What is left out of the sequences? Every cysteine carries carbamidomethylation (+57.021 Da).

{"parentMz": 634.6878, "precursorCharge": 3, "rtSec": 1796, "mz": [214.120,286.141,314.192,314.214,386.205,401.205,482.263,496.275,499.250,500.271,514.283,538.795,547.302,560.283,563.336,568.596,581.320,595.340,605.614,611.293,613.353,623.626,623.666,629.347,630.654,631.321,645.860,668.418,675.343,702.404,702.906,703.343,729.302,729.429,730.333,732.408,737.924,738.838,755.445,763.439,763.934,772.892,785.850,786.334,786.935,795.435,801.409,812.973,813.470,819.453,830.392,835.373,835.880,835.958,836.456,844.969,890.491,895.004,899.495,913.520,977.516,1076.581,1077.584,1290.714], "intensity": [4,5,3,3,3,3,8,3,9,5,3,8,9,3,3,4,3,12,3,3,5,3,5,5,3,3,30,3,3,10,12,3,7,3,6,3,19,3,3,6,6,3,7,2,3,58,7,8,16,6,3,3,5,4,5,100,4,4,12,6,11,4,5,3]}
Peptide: NVVDAITLVSASGKPM[Oxidation]KR
Probability: 99%
Chemical formula: C81H144N24O26S
Monoisotopic mass: 1901.0404 Da
Precursor error: +0.6 ppm
Share of listed intensity explained: 74%
Protein match: Isoleucine--tRNA ligase (ileS, A0ABY0LDL5)
Location: 582-599
Precursor neutral mass: 1901.042 Da
Fragment assignments:
844.969	y16^2+
795.435	y15^2+
645.860	y12^2+
737.924	y14^2+
813.470	y16-CH4SO^2+ iso1
702.906	y13^2+ iso1
595.340	y11^2+
977.516	y9
702.404	y13^2+
547.302	y4
499.250	b5
812.973	y16-CH4SO^2+
538.795	y10^2+
763.934	y15-CH4SO^2+ iso1
763.439	y15-CH4SO^2+
819.453	y7
913.520	y9-CH4SO
286.141	int. VDA
613.353	parent-CH4SO^3+
1077.584	y10 iso1
836.456	y16-NH3^2+
214.120	b2
835.958	y16-H2O^2+
1076.581	y10
890.491	y8
401.205	int. DAIT
563.336	y11-CH4SO^2+
786.935	y15-NH3^2+
668.418	y6-CH4SO
732.408	y6
1290.714	y12

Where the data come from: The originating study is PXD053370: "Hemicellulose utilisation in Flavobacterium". Sample species: Flavobacterium sp. F52. Conditions of this sample: strain: DSM2064 (UW101); material: whole cells; medium: minimal A medium with xyloglucan. The enzyme used for digestion was trypsin. Recorded on Orbitrap Fusion.